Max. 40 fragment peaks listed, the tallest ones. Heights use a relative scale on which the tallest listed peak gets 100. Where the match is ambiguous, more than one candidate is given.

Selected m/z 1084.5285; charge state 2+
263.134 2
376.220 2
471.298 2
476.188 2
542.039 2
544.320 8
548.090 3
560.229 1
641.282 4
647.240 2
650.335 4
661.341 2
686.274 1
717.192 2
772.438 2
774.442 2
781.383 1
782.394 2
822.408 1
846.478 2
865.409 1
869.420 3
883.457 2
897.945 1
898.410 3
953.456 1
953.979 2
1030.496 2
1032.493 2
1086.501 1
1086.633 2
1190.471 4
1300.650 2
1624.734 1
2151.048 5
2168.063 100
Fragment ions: 544.32 = y5, 772.44 = y7, 1300.65 = y13, 953.46 = y18^2, 263.13 = b2, 376.22 = b3, 650.34 = b5, 781.38 = b6, 1624.73 = b15
Suggested sequence: VYIHHMSPTGGTDIN[+0.9840]GALQR - 85%
Modified residues: deamidation on N15; Monoisotopic mass: 2167.0480 Da; Error: -2.6 ppm; Matched intensity: 13%; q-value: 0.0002; From protein: Inter-alpha-trypsin inhibitor heavy chain H5 (ITIH5, Q86UX2); Neutral mass: 2167.042 Da; Residues whose order the peaks leave open: V1-Y2, P8-D13, I14-N15, G16-R20

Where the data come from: This one is from Homo sapiens. The proteins underwent trypsin digestion. MS instrument: timsTOF Pro. The software merged each recognised isotope cluster into one peak at charge 1.